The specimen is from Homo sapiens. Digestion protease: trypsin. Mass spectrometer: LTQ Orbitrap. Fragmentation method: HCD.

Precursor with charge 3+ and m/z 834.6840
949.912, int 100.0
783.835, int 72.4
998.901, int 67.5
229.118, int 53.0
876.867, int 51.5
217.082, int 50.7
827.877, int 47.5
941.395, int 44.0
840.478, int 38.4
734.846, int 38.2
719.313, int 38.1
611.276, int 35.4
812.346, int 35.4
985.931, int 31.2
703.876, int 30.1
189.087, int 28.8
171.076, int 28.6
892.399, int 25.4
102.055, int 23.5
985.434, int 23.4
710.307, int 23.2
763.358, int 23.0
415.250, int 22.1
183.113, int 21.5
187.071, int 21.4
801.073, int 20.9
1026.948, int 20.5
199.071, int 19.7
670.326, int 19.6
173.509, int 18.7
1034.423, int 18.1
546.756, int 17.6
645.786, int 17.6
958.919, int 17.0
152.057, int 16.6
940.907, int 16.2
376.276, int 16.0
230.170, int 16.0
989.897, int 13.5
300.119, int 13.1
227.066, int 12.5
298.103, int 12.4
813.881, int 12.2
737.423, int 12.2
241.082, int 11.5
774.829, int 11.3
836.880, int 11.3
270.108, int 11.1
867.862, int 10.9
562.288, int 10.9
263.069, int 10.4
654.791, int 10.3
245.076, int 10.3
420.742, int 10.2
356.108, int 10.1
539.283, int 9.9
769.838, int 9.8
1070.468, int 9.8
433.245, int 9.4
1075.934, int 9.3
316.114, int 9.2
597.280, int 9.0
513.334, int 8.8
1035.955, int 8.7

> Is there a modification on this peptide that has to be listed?
Yes. To report: a TMT 6/10/11-plex tag on the N-terminus and phosphorylation on S5.

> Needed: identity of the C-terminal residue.
Valine (V)

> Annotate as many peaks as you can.
ion	m/z
b2 +[TMT6plex]-GQ	415.250
b7²⁺	546.756
b8²⁺ +E	611.276
b9²⁺ +S	654.791
b10²⁺ +E	719.313
b11²⁺ +E	783.835
b12²⁺ +G	812.346
b13²⁺ +E	876.867
b14²⁺ +E	941.395
b15²⁺ +D	998.901
b16²⁺ +A	1034.423
y2-H2O	229.118
b5-H3PO4	737.423
b6-H3PO4²⁺	433.245
b8-H3PO4²⁺	562.288
b9-H2O²⁺	645.786
b10-H3PO4²⁺	670.326
b10-H2O²⁺	710.307
b11-H3PO4²⁺	734.846
b11-H2O²⁺	774.829
b12-H3PO4²⁺	763.358
b13-H3PO4²⁺	827.877
b13-H2O²⁺	867.862
b14-H3PO4²⁺	892.399
b15-H3PO4²⁺	949.912
b15-H2O²⁺	989.897
b16-H3PO4²⁺	985.434
b17-H3PO4²⁺	1035.955
b17-H2O²⁺	1075.934
int. TS-H2O	171.076
int. EG	187.071
int. TS	189.087
int. ES-H2O	199.071
int. ES	217.082
int. ED-H2O	227.066
int. ED	245.076
int. EEG-H2O	298.103
int. EEG	316.114
immonium E	102.055
whole tag	230.170
b16-H3PO4²⁺ isotope	985.931

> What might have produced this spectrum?
* [TMT6plex]-GQPRS[Phospho]QEESEEGEEDATSEV 99%

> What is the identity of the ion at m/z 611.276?
m/z: 611.276 | Ion: b8²⁺ | Description: the first 8 residues (GQPRSQEE), charge 2+